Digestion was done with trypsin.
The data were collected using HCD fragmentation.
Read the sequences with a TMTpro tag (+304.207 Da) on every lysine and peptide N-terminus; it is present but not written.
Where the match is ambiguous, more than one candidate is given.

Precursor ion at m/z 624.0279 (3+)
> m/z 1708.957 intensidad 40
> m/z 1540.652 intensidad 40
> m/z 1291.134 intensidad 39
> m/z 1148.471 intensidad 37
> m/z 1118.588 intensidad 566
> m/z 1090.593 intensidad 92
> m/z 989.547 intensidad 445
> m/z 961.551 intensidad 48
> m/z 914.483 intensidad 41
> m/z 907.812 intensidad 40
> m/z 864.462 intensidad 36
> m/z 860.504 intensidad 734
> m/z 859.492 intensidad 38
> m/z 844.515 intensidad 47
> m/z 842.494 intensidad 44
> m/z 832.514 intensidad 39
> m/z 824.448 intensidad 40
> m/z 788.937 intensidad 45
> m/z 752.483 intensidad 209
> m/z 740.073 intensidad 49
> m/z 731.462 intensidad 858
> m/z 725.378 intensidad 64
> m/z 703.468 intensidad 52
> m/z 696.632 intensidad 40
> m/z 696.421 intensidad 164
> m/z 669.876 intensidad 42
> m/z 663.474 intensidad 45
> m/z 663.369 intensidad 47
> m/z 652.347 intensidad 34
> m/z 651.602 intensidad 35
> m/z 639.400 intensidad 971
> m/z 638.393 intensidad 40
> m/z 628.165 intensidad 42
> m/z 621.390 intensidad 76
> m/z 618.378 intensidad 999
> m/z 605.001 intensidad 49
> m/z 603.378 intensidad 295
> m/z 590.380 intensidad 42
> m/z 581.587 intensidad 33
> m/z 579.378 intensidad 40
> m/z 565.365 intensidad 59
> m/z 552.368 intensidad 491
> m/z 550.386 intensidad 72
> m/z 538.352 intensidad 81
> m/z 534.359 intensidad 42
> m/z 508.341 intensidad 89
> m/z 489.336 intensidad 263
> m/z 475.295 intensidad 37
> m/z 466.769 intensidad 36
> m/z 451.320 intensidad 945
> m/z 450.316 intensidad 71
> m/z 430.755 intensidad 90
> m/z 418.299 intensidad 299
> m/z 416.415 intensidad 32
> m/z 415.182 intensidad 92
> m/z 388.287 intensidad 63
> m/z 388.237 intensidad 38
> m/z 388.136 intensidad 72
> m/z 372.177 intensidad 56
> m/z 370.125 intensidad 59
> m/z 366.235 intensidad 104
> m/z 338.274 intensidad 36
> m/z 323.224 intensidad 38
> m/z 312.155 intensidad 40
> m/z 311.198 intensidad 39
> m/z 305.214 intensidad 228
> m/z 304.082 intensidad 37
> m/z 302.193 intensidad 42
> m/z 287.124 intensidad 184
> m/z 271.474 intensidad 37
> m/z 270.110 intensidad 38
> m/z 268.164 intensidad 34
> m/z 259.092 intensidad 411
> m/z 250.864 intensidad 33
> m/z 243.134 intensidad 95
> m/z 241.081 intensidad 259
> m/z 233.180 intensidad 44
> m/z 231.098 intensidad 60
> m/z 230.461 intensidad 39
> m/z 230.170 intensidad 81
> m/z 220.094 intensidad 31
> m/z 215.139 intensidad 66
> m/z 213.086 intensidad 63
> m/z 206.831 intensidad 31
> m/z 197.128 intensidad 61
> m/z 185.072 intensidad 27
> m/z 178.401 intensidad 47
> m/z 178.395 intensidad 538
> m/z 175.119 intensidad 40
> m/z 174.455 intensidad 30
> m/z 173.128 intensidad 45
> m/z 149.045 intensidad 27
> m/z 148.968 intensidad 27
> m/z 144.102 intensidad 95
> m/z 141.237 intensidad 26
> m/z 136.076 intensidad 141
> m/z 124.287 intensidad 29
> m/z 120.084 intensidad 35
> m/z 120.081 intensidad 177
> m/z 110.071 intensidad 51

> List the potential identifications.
{"IAELEEEISTK": "99%"}

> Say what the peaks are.
618.378 -> b3 | 639.400 -> y3 | 451.320 -> y1 | 731.462 -> b4 | 860.504 -> b5 | 1118.588 -> b7 | 552.368 -> y2 | 989.547 -> b6 | 259.092 -> internal EE | 418.299 -> b1 | 489.336 -> b2 | 241.081 -> internal EE-H2O | 305.214 -> cleaved tag | 752.483 -> y4 | 243.134 -> internal EL | 1090.593 -> a7 | 621.390 -> y3-H2O | 388.136 -> internal EEE | 215.139 -> internal EL-CO | 231.098 -> internal EE-CO | 370.125 -> internal EEE-H2O | 372.177 -> internal ELE | 703.468 -> a4 | 961.551 -> a6 | 842.494 -> b5-H2O | 534.359 -> y2-H2O | 590.380 -> a3 | 311.198 -> y3-H2O²⁺ | 832.514 -> a5

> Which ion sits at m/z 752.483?
At m/z 752.483 the ion is y4, which denotes the last 4 residues (ISTK), charge 1+.

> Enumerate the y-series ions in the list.
y1, y2, y3 and y4.

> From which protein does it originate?
Spindle pole body component 110 (SPC110, P32380), residues 362 to 372.